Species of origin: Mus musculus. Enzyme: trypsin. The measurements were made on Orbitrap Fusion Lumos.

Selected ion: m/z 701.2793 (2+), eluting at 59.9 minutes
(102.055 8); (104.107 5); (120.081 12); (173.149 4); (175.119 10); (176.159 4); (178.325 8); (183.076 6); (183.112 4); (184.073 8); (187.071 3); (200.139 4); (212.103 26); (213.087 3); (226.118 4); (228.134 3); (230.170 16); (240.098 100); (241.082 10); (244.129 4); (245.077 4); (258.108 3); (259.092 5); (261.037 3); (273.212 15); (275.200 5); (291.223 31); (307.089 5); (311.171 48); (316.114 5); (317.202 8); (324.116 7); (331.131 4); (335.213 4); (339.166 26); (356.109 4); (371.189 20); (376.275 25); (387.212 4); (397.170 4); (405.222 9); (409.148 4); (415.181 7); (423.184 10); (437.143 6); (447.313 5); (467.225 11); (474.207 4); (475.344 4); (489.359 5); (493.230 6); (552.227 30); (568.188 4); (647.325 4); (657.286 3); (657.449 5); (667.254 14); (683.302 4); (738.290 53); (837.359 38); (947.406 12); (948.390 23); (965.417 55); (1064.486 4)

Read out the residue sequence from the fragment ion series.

Neutral precursor mass: 1400.544 Da, from m/z 701.2793 at charge 2+.

y series, C-terminal end first, starting from the mass of water plus a proton (19.018):
y1 175.119: +156.101 = R
y2 324.116: +148.997 = C(+45.99)
y3 423.184: +99.068 = V
y4 552.227: +129.043 = E
y5 667.254: +115.027 = D
y6 738.290: +71.036 = A
y7 837.359: +99.069 = V
y8 965.417: +128.058 = Q
y9 1064.486: +99.069 = V
How far from the last y ion to MH+? 337.07 = an unassigned stretch

These singly charged ions give only part of the sequence: {337.07}VQVADEVC[+45.9877]R.

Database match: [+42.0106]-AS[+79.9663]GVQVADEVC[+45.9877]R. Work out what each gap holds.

- [+42.0106]-AS[+79.9663]G: calculated 337.068, observed 337.07
Peptide mass: 1400.547 Da (calculated).

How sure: 99%
Peak identities:
102.055 imm E
175.119 y1
183.076 b2-H3PO4
187.071 internal AD
200.139 internal VQ-CO
228.134 internal VQ
240.098 b3-H3PO4
245.077 internal DE
307.089 y2-NH3
316.114 internal ADE
324.116 y2
339.166 b4-H3PO4
409.148 a4
415.181 internal VADE
423.184 y3
437.143 b4
467.225 b5-H3PO4
474.207 y8-H2O++
552.227 y4
667.254 y5
738.290 y6
837.359 y7
947.406 y8-H2O
948.390 y8-NH3
965.417 y8
1064.486 y9